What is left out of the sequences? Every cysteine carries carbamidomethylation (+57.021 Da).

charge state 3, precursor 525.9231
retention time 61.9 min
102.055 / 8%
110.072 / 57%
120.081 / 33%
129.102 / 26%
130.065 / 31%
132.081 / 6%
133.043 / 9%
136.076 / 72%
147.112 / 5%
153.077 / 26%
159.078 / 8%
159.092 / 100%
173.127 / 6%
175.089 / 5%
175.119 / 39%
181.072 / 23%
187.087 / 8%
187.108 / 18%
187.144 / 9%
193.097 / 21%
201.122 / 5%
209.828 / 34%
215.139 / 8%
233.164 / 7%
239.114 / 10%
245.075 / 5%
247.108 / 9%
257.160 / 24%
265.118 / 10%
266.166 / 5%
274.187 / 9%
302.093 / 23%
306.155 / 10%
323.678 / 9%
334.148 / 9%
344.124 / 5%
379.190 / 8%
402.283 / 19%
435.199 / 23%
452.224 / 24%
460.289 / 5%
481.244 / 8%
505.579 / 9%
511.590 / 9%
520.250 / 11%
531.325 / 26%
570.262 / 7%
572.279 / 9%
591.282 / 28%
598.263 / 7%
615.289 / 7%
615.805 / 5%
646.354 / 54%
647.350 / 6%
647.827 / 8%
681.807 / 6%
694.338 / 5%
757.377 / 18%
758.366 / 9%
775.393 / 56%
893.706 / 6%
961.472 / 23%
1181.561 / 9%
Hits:
1. [+43.0058]-HTLGYWEDEKVR 90%
Modifications: carbamylation on the N-terminus | Molecular formula: C70H102N20O22 | Error: -0.2 ppm | Cleavages seen: 11 of 11 | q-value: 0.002 | Protein's organism: Arabidopsis thaliana
Ion assignments: imm E = 102.055 | imm H = 110.072 | imm Y = 136.076 | a1 = 153.077 | imm W = 159.092 | y1 = 175.119 | b1 = 181.072 | int. TL-CO = 187.144 | int. TL = 215.139 | int. ED = 245.075 | y2-NH3 = 257.160 | y4 2+ = 266.166 | y2 = 274.187 | y5 2+ = 323.678 | y6-H2O 2+ = 379.190 | y3 = 402.283 | b4 = 452.224 | y7 2+ = 481.244 | precursor-NH3 3+ = 520.250 | y4 = 531.325 | y9 2+ = 591.282 | b5 = 615.289 | y5 = 646.354 | y10 2+ = 647.827 | y6-H2O = 757.377 | y6-NH3 = 758.366 | y6 = 775.393 | y7 = 961.472 | y9 = 1181.561

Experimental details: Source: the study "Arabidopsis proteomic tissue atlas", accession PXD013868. The material is from Arabidopsis thaliana. Conditions of this sample: strain: Columbia-0; genotype: wild type. The sample was digested using trypsin. Instrument = Q Exactive HF; fragmentation = HCD.